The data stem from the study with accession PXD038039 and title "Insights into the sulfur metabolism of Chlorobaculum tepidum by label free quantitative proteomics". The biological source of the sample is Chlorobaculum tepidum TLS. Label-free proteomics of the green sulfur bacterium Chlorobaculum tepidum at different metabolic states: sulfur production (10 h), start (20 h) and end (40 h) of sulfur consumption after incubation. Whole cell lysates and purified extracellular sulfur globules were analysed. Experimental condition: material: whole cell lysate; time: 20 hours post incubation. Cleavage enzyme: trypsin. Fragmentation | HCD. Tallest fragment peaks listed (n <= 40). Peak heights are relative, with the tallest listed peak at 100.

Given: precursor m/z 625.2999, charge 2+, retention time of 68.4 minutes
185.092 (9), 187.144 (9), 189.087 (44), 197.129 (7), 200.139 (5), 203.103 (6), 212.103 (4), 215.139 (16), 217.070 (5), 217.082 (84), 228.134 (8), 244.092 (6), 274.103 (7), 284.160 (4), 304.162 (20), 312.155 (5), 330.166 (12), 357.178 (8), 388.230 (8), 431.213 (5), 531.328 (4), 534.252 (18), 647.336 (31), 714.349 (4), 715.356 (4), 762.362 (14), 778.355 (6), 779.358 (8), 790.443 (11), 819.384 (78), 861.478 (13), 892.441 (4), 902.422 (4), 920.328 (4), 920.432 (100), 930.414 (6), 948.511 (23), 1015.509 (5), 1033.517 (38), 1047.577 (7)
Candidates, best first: {"SELTGDITEER": "high"}
PTMs: none
Theoretical neutral mass: 1248.5834 Da
Bonds covered: 7 of 10
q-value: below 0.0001
Protein: Valine--tRNA ligase (valS, Q8KC74)
Taxon: Chlorobaculum tepidum
Order not fixed by the main ion series: S1-E2, T8-E9, E10-R11
Peak annotations:
- 304.162: y2
- 534.252: y4
- 647.336: y5
- 762.362: y6
- 819.384: y7
- 920.432: y8
- 1033.517: y9
- 217.082: b2
- 330.166: b3
- 431.213: b4
- 902.422: y8-18
- 1015.509: y9-18
- 312.155: b3-18
- 189.087: a2
- 187.144: LT-28 internal
- 197.129: LT-18 internal
- 215.139: LT internal
- 274.103: TGD internal
Likely co-fragmented peptide: TTVSASTATAIAR/2 at m/z 625.34, with b2 203.103, y5 531.328, y8 790.443, y9 861.478, y10 948.511, y11 1047.577